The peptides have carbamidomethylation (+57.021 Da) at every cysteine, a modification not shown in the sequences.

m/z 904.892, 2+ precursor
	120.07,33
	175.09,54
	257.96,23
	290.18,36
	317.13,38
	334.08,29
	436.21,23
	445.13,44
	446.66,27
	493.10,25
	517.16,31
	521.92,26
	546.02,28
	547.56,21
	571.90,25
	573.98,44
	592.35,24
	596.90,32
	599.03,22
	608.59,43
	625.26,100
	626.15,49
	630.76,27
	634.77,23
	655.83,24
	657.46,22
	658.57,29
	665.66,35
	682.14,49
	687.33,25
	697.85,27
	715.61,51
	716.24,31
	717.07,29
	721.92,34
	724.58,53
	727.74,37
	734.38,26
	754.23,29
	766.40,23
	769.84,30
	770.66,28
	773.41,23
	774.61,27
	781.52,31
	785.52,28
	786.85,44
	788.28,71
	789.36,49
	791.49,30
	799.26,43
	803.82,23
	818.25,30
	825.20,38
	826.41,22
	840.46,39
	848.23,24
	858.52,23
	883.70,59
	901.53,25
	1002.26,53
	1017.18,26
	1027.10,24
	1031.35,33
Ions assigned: y1 +R (175.09), y2 +D (290.18), y5 +GYD (625.26), y6 +Y (788.28), y8 +TI (1002.26), b3 +SND (317.13), b4 +Q (445.13), b5 +F (592.35), imm(F) (120.07), y5 iso1 (626.15)
Hits:
#1 SNDQFNTTIYGYDDR, very strong, 99%
Molecular formula: C77H109N21O30; Theoretical neutral mass: 1807.7649 Da; Bonds covered: 8 of 14; Precursor neutral mass: 1807.769 Da; Stretches of unproven order: S1-D3, N6-T7, T8-I9, G11-D13

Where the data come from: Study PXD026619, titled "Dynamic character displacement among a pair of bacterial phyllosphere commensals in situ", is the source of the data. The study covers Rhizobium sp. Leaf68 and Sphingomonas sp. Leaf257. Cleavage enzyme: trypsin. Instrument = Orbitrap Fusion; fragmentation = HCD. Fragment tolerance: 0.5 m/z.